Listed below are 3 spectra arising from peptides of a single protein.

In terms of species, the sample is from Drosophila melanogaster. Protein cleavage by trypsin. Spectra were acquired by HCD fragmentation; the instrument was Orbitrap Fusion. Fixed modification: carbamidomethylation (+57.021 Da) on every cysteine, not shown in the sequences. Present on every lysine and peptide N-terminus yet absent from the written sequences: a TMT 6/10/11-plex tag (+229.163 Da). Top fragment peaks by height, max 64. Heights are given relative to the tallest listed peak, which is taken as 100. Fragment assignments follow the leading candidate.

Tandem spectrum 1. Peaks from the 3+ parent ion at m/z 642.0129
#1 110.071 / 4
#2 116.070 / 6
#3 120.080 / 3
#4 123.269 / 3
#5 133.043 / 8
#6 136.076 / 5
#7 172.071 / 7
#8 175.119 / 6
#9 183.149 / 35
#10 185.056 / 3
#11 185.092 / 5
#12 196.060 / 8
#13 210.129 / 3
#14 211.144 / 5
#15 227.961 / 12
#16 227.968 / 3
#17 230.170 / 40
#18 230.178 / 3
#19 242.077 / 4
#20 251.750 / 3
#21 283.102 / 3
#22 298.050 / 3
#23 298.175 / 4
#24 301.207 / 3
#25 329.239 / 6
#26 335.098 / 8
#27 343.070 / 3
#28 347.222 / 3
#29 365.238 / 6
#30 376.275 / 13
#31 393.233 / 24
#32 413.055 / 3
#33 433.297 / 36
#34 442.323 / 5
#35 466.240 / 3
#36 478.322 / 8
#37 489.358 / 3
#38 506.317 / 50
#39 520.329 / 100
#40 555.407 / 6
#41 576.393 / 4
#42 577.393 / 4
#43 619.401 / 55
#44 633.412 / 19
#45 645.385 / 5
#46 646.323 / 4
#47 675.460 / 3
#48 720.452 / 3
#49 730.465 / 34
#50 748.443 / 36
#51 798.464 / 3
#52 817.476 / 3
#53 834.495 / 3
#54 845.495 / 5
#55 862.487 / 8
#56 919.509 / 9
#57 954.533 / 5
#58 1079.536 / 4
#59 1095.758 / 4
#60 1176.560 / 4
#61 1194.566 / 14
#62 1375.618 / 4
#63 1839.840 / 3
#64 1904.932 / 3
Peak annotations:
  376.275 y1
  433.297 y2
  520.329 y3
  633.412 y4
  730.465 y5
  845.495 y6
  393.233 b1
  506.317 b2
  619.401 b3
  748.443 b4
  862.487 b5
  919.509 b6
  1079.536 b7
  1194.566 b8
  1176.560 b8-H2O
  365.238 a1
  478.322 a2
  720.452 a4
  834.495 a5
  172.071 int. NG
  183.149 int. PI-CO
  211.144 int. PI
  298.175 int. PIS
  133.043 immonium C(cam)
  136.076 immonium Y
  230.170 intact tag
Hits:
1) YLLENGCDPISGK [0.99]

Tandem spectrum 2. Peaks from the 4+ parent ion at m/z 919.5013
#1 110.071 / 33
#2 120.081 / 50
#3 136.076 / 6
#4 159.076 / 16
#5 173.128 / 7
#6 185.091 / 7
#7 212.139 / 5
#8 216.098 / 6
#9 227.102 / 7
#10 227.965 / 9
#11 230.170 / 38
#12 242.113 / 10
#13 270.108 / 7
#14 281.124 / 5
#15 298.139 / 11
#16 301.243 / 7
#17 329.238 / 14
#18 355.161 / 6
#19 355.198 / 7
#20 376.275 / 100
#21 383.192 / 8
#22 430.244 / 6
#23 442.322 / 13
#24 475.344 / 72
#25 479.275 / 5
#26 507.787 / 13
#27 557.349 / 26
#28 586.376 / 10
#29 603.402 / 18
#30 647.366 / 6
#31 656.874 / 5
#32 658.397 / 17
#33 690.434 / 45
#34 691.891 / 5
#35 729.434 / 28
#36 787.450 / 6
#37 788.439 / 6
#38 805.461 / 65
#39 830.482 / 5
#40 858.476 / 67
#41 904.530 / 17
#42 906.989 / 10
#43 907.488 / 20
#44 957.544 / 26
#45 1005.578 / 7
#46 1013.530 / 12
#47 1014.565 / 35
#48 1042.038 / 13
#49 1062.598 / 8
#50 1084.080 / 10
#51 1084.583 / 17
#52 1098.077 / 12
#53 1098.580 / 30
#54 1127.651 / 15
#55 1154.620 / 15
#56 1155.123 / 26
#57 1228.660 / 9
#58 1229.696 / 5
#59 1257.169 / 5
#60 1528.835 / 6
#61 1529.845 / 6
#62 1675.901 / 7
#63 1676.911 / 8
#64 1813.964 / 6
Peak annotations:
  376.275 y1
  475.344 y2
  603.402 y3
  690.434 y4
  805.461 y5
  904.530 y6
  1005.578 y7
  1062.598 y8
  329.238 b1
  442.322 b2
  557.349 b3
  658.397 b4
  729.434 b5
  858.476 b6
  957.544 b7
  1014.565 b8
  1127.651 b9
  1528.835 b13
  1675.901 b14
  906.989 b15^2
  1098.077 b19^2
  1154.620 b20^2
  586.376 y3-NH3
  787.450 y5-H2O
  788.439 y5-NH3
  301.243 a1
  830.482 a6
  159.076 int. GT
  216.098 int. SQ
  270.108 int. PDG
  383.192 int. PDGL
  110.071 immonium H
  120.081 immonium F
  230.170 intact tag
  907.488 b15^2 iso1
  1098.580 b19^2 iso1
  1155.123 b20^2 iso1
  1529.845 b13 iso1
  1676.911 b14 iso1
Hits:
1) VIDTAEVGLTTAQFHPDGLIFGTGTVDSQVK [0.99]

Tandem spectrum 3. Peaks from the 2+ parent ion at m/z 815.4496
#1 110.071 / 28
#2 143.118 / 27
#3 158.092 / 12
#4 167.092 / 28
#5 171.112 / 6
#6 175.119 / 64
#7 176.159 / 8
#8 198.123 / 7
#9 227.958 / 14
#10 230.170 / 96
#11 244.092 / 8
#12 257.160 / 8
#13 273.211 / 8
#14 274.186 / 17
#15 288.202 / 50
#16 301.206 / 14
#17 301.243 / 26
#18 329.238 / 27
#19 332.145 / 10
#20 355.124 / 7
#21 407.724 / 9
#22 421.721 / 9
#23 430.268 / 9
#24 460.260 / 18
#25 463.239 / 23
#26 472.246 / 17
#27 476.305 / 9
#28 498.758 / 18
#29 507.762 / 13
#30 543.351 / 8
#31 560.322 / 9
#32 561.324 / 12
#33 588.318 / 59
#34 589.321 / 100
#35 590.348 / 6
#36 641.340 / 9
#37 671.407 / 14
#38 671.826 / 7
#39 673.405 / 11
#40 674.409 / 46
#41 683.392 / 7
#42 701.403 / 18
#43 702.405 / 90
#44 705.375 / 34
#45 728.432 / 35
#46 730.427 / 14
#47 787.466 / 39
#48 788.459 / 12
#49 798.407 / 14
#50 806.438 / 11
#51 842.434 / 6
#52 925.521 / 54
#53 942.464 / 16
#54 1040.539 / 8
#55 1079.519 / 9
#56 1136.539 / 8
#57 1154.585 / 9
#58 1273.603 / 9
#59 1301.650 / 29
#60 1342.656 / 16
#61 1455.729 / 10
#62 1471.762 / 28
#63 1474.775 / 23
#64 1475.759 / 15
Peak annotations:
  175.119 y1
  274.186 y2
  788.459 y8
  925.521 y9
  1040.539 y10
  1154.585 y11
  1301.650 y12
  329.238 b1
  476.305 b2
  590.348 b3
  705.375 b4
  842.434 b5
  472.246 b6^2
  507.762 b7^2
  158.092 y1-NH3
  257.160 y2-NH3
  463.239 b6-H2O^2
  498.758 b7-H2O^2
  641.340 b10-H2O^2
  301.243 a1
  806.438 precursor-H2O^2
  110.071 immonium H
  230.170 intact tag
Hits:
1) VFNDHTALATGVR [0.99]

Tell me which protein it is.
Pre-mRNA-processing factor 19 (Prp19, Q7KLW9).

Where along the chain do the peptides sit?
YLLENGCDPISGK (33-45), VIDTAEVGLTTAQFHPDGLIFGTGTVDSQVK (345-375), VFNDHTALATGVR (470-482).

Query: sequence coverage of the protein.
Coverage 11% (57/505 residues).